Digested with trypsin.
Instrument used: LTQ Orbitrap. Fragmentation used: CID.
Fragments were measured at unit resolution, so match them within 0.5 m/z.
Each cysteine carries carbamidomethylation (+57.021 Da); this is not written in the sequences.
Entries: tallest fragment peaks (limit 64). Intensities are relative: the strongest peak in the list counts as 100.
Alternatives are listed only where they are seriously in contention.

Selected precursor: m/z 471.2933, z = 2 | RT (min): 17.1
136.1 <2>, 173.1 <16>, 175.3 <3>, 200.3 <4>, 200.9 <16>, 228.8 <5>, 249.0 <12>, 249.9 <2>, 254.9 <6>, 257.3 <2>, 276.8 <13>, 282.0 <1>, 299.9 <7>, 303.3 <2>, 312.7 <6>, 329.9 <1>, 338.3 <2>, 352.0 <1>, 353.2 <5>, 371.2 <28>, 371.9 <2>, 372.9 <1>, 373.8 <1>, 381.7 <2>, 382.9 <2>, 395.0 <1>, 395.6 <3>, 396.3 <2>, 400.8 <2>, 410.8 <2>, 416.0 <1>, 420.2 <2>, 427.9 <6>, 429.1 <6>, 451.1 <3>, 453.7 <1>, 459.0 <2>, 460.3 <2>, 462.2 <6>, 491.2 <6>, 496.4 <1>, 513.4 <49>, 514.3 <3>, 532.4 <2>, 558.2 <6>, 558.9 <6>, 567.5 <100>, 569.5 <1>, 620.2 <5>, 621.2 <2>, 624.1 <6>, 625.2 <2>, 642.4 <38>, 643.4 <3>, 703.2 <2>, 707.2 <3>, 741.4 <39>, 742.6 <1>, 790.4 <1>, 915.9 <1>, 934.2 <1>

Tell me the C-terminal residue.
R, that is, arginine.

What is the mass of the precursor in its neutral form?
940.572 Da, where the mass equals 2 times (m/z − 1.00728).

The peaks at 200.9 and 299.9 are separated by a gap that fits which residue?
The distance between the peaks is 99.0, which fits the residue mass of valine (V), 99.1.

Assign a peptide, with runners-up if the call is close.
SLVEPIKR (0.99)

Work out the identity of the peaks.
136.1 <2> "unassigned", 173.1 <16> "a2", 175.3 <3> "unassigned", 200.3 <4> "unassigned", 200.9 <16> "b2", 228.8 <5> "unassigned", 249.0 <12> "unassigned", 249.9 <2> "unassigned", 254.9 <6> "unassigned", 257.3 <2> "y4^2", 276.8 <13> "unassigned", 282.0 <1> "unassigned", 299.9 <7> "b3", 303.3 <2> "unassigned", 312.7 <6> "unassigned", 329.9 <1> "unassigned", 338.3 <2> "unassigned", 352.0 <1> "unassigned", 353.2 <5> "unassigned", 371.2 <28> "y6^2", 371.9 <2> "unassigned", 372.9 <1> "unassigned", 373.8 <1> "unassigned", 381.7 <2> "unassigned", 382.9 <2> "unassigned", 395.0 <1> "unassigned", 395.6 <3> "unassigned", 396.3 <2> "unassigned", 400.8 <2> "unassigned", 410.8 <2> "unassigned", 416.0 <1> "unassigned", 420.2 <2> "unassigned", 427.9 <6> "unassigned", 429.1 <6> "unassigned", 451.1 <3> "unassigned", 453.7 <1> "unassigned", 459.0 <2> "unassigned", 460.3 <2> "unassigned", 462.2 <6> "prec-18^2", 491.2 <6> "unassigned", 496.4 <1> "unassigned", 513.4 <49> "y4", 514.3 <3> "y4 isotope", 532.4 <2> "unassigned", 558.2 <6> "unassigned", 558.9 <6> "unassigned", 567.5 <100> "unassigned", 569.5 <1> "unassigned", 620.2 <5> "unassigned", 621.2 <2> "unassigned", 624.1 <6> "unassigned", 625.2 <2> "unassigned", 642.4 <38> "y5", 643.4 <3> "y5 isotope", 703.2 <2> "unassigned", 707.2 <3> "unassigned", 741.4 <39> "y6", 742.6 <1> "y6 isotope", 790.4 <1> "unassigned", 915.9 <1> "unassigned", 934.2 <1> "unassigned"

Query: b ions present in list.
b2 and b3.

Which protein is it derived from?
Large ribosomal subunit protein uL2 (rplB, A0A2T5IPC1), residues 32 to 39.

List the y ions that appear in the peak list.
y4, y5 and y6.